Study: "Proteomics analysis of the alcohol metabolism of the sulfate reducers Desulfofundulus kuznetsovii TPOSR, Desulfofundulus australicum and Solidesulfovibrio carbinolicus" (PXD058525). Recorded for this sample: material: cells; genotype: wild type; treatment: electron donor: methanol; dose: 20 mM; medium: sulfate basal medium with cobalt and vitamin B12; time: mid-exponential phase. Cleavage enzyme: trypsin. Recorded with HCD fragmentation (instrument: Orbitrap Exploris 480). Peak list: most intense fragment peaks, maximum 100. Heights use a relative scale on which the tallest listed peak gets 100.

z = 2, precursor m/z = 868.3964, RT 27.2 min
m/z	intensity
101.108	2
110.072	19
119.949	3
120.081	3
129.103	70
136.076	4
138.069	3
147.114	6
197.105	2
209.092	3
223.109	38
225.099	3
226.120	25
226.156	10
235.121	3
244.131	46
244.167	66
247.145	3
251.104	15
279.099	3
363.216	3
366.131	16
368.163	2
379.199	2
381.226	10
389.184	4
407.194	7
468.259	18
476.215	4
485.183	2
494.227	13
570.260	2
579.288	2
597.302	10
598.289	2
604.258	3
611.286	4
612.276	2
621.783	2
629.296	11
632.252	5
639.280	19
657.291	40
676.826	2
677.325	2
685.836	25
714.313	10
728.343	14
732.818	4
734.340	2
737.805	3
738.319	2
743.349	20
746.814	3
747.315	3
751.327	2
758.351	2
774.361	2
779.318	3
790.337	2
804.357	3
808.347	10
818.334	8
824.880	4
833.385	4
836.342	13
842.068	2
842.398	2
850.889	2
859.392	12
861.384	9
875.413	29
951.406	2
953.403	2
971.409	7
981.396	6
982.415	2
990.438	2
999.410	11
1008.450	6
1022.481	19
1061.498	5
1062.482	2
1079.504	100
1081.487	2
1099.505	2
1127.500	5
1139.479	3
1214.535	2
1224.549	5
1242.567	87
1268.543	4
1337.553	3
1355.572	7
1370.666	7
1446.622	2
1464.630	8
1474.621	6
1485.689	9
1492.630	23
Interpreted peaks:
1079.504  y9
1242.567  y10
129.103  y1-H2O
244.167  y2
244.131  internal-DK
657.291  b5
223.109  a2
875.413  y7
685.836  y11++
1492.630  b12
743.349  y12++
639.280  b5-H2O
1022.481  y8
110.072  imm H
468.259  y4
366.131  b3
251.104  b2
728.343  y6
494.227  b4
859.392  prec-H2O++
629.296  a5
226.156  y2-H2O
714.313  b6
597.302  y5
381.226  y3
861.384  b7
1485.689  y12
1464.630  a12
407.194  internal-YDK
1355.572  b11
1370.666  y11
147.114  y1
1474.621  b12-H2O
1008.450  b8
1224.549  y10-H2O
1061.498  y9-H2O
136.076  imm Y
824.880  y13++
1268.543  b10
833.385  a7
476.215  b4-H2O
225.099  internal-SH
747.315  b12++ isotope
746.814  b12++
279.099  internal-YD
235.121  internal-HP
1337.553  b11-H2O
120.081  imm F
363.216  y3-H2O
737.805  b12-H2O++
485.183  internal-MESH
734.340  y12-H2O++
1062.482  y9-NH3
621.783  y10++
677.325  y11-NH3++
676.826  y11-H2O++
197.105  internal-SH-CO
570.260  internal-YDKY
101.108  imm K
990.438  b8-H2O
368.163  internal-YGF
579.288  y5-H2O
Proposed peptides:
1) SYDKYGFFMESHPK, high, 99%
Mods: none | Elemental formula: C81H110N18O23S | Intensity explained: 85% | Bonds covered: 13 of 13 | Protein match: Disulfide reductase (C3Y92_00565, A0A4P6HJ47) | Cleavage: one end was not made by the enzyme